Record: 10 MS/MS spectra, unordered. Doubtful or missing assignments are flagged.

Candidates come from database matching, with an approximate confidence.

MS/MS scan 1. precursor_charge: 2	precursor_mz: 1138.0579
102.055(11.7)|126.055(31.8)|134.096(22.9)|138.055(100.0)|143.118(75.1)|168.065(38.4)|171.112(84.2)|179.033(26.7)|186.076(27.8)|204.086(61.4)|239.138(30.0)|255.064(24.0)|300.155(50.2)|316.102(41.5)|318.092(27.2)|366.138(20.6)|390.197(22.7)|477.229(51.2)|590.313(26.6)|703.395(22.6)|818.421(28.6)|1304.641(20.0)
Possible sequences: {"GLELSDDLQC[Carbamidomethyl]VNIDLLSNEK": "90%"}
Error: -1.6 ppm | Precursor neutral mass: 2274.101 Da
Annotation: 102.055: immonium E, 143.118: a2, 171.112: b2, 300.155: b3, 318.092: internal SDD, 390.197: y3, 477.229: y4, 590.313: y5, 703.395: y6, 818.421: y7, 1304.641: y11

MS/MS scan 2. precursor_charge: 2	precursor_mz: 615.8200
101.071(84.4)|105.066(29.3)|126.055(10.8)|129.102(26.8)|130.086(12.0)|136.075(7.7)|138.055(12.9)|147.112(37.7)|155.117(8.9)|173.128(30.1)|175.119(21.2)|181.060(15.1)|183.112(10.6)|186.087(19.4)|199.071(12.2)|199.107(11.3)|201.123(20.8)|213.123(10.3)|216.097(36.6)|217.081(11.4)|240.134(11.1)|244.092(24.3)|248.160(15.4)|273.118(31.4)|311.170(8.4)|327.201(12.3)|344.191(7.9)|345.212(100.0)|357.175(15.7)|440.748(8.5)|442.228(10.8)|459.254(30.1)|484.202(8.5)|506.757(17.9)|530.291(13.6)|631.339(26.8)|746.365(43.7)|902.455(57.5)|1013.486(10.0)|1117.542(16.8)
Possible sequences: {"ISQGVDTANPTK": "99%"}
Error: +0.2 ppm | Precursor neutral mass: 1229.625 Da
Annotation: 101.071: immonium Q, 129.102: y1-H2O, 130.086: y1-NH3, 147.112: y1, 173.128: a2, 183.112: b2-H2O, 186.087: internal QG, 199.071: internal DT-H2O, 199.107: internal PT, 201.123: b2, 216.097: internal SQ, 217.081: internal DT, 248.160: y2, 273.118: internal SQG, 311.170: b3-H2O, 327.201: y3-H2O, 345.212: y3, 442.228: y4-NH3, 459.254: y4, 506.757: y10-H2O^2, 530.291: y5, 631.339: y6, 746.365: y7, 902.455: y9, 1013.486: y10-NH3, 1117.542: y11

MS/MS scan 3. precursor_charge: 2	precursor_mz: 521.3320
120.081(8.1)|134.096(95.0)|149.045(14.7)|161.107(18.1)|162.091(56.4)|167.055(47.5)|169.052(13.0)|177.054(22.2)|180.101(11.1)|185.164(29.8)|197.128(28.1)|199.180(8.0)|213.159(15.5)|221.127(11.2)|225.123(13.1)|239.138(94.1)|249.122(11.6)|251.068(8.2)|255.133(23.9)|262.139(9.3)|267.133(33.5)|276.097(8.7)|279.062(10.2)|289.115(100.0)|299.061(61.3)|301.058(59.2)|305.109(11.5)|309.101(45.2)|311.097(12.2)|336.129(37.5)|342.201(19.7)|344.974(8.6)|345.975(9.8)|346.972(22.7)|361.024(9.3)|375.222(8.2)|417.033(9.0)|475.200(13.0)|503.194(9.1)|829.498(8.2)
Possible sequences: unknown
Precursor neutral mass: 1040.649 Da

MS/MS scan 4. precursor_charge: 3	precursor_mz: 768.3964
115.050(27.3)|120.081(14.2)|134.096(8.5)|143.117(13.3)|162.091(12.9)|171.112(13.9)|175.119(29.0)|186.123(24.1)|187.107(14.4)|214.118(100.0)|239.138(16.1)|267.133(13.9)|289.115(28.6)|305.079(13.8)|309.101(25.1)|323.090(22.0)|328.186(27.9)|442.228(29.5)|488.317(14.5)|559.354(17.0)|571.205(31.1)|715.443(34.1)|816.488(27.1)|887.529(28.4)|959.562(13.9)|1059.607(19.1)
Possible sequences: {"[Carbamyl]-AVLDVDETGTEATAATGVATVIR": "40%"}
Precursor neutral mass: 2302.167 Da
Annotation: 115.050: b1, 143.117: internal VA-CO, 171.112: internal VA, 175.119: y1, 186.123: a2, 214.118: b2, 328.186: internal VLD, 442.228: b4, 488.317: y4, 559.354: y5, 715.443: y7, 816.488: y8, 887.529: y9, 1059.607: y11

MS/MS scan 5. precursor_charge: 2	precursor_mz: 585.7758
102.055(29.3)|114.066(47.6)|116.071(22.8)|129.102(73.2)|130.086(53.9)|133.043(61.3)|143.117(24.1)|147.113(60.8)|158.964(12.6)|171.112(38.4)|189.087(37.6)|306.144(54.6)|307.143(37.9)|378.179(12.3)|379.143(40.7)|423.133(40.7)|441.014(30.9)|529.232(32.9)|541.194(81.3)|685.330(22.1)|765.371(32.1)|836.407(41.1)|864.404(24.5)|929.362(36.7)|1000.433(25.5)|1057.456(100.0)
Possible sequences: {"LGGEEVSVAC[Carbamidomethyl]K and a sodium ion in place of a proton (+21.982 Da), position not fixed by the fragments": "90%"}
Protein: Alpha-2-HS-glycoprotein (Ahsg, P24090) | Precursor neutral mass: 1169.537 Da
Annotation: 102.055: immonium E, 129.102: y1-H2O, 130.086: y1-NH3, 133.043: immonium C(cam), 143.117: a2, 147.113: y1, 171.112: b2, 307.143: y2, 378.179: y3, 529.232: y10^2, 836.407: a9, 864.404: b9, 1000.433: y9, 1057.456: y10

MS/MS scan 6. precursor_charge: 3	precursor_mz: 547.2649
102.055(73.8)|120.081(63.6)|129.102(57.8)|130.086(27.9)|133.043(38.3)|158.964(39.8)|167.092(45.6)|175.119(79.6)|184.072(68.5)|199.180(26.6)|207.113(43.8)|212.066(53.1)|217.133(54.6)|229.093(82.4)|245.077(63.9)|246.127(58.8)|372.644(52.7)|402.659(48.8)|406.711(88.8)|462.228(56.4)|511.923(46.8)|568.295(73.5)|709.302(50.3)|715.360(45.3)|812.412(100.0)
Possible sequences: {"NNLLEDEPFAQH[Carbamidomethyl]R": "40%"}
Precursor neutral mass: 1638.773 Da
Annotation: 102.055: immonium E, 120.081: immonium F, 175.119: y1, 212.066: b2-NH3, 229.093: b2, 245.077: internal ED, 406.711: y6^2, 462.228: y7-H2O^2, 568.295: y4, 715.360: y5, 812.412: y6

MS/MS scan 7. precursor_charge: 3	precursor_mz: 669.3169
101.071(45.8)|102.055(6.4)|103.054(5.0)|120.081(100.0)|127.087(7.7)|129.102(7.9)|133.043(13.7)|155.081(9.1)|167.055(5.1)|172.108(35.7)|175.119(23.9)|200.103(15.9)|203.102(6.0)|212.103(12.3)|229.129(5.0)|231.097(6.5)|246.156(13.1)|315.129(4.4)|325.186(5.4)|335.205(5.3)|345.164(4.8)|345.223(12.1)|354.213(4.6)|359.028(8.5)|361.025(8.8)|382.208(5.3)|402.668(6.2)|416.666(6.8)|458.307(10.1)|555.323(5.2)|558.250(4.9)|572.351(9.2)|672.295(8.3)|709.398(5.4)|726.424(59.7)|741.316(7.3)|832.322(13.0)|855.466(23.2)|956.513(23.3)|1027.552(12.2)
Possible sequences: {"[Carbamidomethyl]-AADKDNC[Carbamidomethyl]FATEGPNLVAR": "75%"}
Precursor neutral mass: 2004.929 Da
Annotation: 101.071: a1, 102.055: immonium E, 120.081: immonium F, 127.087: internal GP-CO, 133.043: immonium C(cam), 155.081: internal GP, 172.108: a2, 175.119: y1, 200.103: b2, 203.102: internal TE-CO, 212.103: internal PN, 229.129: y2-NH3, 231.097: internal TE, 246.156: y2, 315.129: b3, 325.186: internal PNL, 335.205: y6^2, 345.223: y3, 382.208: internal GPNL, 416.666: b7^2, 458.307: y4, 555.323: y5-NH3, 558.250: b5, 572.351: y5, 672.295: b6, 709.398: y7-NH3, 726.424: y7, 832.322: b7, 855.466: y8, 956.513: y9, 1027.552: y10

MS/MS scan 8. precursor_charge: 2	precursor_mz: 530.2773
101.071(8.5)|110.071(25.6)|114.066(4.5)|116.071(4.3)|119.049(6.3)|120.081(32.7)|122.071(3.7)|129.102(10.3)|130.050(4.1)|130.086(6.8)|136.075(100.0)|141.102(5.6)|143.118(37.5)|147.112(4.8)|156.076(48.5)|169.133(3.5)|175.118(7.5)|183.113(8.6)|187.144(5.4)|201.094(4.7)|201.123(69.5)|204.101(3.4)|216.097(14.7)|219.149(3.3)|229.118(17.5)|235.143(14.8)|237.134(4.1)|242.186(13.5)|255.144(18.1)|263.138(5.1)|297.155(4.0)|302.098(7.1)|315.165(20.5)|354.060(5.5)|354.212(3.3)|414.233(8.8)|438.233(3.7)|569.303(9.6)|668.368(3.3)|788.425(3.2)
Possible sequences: {"DLYVSQVVH": "99%"}
Error: +0.4 ppm | Precursor neutral mass: 1058.540 Da
Annotation: 101.071: immonium Q, 110.071: immonium H, 136.075: immonium Y, 156.076: y1, 201.123: a2, 216.097: internal SQ, 229.118: b2, 235.143: internal YV-CO, 237.134: y2-H2O, 255.144: y2, 263.138: internal YV, 297.155: internal VSQ-H2O, 315.165: internal VSQ, 354.212: y3, 414.233: internal VSQV, 569.303: y5, 668.368: y6

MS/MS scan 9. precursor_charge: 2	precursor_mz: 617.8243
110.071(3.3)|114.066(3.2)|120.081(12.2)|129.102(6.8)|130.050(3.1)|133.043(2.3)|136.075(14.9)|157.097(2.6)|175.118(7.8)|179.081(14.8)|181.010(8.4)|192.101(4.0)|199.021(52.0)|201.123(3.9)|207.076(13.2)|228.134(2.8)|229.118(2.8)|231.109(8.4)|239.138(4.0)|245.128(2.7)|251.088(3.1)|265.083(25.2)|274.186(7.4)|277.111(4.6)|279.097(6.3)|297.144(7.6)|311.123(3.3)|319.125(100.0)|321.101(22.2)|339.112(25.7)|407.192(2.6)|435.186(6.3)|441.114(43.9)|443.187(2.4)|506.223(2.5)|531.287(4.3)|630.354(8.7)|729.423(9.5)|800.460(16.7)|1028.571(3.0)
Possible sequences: {"[Carbamyl]-YDIAVVQEVR": "85%"}
Error: -1.1 ppm | Protein: Deoxyribonuclease-1 (Dnase1, P21704) | Precursor neutral mass: 1233.634 Da
Annotation: 136.075: immonium Y, 175.118: y1, 179.081: a1, 207.076: b1, 274.186: y2, 407.192: a3, 435.186: b3, 506.223: b4, 531.287: y4, 630.354: y5, 729.423: y6, 800.460: y7, 1028.571: y9

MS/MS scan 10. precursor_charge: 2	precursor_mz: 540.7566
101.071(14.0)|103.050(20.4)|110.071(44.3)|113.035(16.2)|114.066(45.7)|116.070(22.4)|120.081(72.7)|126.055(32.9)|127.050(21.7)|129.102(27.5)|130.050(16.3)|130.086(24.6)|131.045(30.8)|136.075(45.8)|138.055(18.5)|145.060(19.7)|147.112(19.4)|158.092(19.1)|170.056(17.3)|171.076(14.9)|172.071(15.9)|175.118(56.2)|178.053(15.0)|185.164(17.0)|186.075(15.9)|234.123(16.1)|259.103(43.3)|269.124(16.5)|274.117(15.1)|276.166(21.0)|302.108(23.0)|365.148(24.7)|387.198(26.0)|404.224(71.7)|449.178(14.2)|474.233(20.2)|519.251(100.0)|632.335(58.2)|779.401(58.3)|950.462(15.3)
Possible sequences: {"[Carbamyl]-SGNFIDQTR": "90%"}
Error: -0.9 ppm | Protein: Uromodulin (Umod, P27590) | Precursor neutral mass: 1079.499 Da
Annotation: 101.071: immonium Q, 103.050: a1, 120.081: immonium F, 131.045: b1, 158.092: y1-NH3, 170.056: b2-H2O, 172.071: internal GN, 175.118: y1, 274.117: a3, 276.166: y2, 302.108: b3, 387.198: y3-NH3, 404.224: y3, 449.178: b4, 519.251: y4, 632.335: y5, 779.401: y6, 950.462: y8

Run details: The material is from Rattus norvegicus. Enzymatic digestion was performed using trypsin.